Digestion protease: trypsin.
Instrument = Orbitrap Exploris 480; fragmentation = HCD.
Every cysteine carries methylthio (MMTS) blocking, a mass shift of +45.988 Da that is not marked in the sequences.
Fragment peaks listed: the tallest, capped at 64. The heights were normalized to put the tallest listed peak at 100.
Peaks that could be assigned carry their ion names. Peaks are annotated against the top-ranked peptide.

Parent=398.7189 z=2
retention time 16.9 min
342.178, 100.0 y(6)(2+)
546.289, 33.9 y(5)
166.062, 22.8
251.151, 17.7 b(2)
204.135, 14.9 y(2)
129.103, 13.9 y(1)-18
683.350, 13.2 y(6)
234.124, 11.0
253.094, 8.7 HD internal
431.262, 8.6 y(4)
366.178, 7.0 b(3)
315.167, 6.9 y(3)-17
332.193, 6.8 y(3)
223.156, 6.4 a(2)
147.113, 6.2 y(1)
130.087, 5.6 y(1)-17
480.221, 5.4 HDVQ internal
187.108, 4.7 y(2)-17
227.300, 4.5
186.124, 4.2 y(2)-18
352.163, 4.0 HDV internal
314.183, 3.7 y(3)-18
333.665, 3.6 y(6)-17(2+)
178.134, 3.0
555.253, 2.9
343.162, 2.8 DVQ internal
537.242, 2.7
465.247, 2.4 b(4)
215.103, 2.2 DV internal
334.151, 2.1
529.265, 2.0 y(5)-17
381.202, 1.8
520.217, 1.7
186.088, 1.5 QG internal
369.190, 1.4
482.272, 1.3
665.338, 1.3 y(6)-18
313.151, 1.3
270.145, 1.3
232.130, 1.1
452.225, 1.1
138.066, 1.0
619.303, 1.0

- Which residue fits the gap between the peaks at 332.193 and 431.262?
  The residue mass of valine (V) is 99.068, which matches the gap of 99.069.

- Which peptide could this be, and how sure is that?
  IHDVQGK (confidence 99%)

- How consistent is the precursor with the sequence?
  The calculated m/z is 398.7192, so the error is -0.8 ppm.

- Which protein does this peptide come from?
  Calcyclin-binding protein (At1g30070, F4I4Q9), residues 115 to 121; number of other genes with the same peptide: 2.

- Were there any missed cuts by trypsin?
  No missed sites.

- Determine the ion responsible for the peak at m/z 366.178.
  m/z 366.178 = b(3); the first 3 residues (IHD), charge 1+.